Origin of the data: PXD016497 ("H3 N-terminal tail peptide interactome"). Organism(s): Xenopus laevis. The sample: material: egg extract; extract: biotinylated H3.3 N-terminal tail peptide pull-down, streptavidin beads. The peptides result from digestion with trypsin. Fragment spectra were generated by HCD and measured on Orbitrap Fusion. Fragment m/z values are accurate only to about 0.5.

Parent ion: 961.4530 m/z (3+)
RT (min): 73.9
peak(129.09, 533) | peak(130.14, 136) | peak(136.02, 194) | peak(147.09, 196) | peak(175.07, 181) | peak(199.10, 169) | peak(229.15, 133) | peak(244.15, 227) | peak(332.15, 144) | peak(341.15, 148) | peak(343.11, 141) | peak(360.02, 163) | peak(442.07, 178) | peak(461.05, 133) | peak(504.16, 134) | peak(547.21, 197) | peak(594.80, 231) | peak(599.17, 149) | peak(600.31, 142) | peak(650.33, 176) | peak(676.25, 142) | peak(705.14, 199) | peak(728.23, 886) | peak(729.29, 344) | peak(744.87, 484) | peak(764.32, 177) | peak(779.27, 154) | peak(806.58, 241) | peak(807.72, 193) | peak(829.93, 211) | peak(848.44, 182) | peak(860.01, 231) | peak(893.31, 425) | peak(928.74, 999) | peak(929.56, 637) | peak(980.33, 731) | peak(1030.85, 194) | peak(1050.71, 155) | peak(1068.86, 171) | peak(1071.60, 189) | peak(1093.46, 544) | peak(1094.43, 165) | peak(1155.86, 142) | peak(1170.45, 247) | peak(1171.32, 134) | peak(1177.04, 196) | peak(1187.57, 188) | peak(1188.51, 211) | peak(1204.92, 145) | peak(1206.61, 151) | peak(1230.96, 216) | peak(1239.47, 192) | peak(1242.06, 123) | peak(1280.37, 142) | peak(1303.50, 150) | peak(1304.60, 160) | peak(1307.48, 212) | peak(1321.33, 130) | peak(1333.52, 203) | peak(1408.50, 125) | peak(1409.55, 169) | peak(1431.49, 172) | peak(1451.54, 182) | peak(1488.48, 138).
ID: RIAEEEPM(ox)DTDQGSTLLSSMQSEIAK (99%)
PTMs: oxidation on M8
Molecular formula: C117H196N32O48S2
Precursor mass error: +1.8 ppm
Labelled peaks: 147.09 [y1 +K], 547.21 [y5], 893.31 [y8 +SMQ], 980.33 [y9 +S], 1093.46 [y10 +L], 1206.61 [y11 +L], 1451.54 [y14 +GST], 341.15 [b3 +RIA], 599.17 [b5 +EE], 728.23 [b6 +E], 594.80 [b10++], 1303.50 [b11 +D], 1431.49 [b12 +Q], 1488.48 [b13 +G], 744.87 [b13++], 1333.52 [b24++], 1170.45 [b10-H2O], 779.27 [b14-H2O++], 829.93 [b15-H2O++], 129.09 [a1 or y1-H2O], 1188.51 [b10 or y11-H2O], 1307.48 [y12 or y24++], 729.29 [b6 M+1], 1094.43 [y10 M+1], 1171.32 [b10-H2O M+1]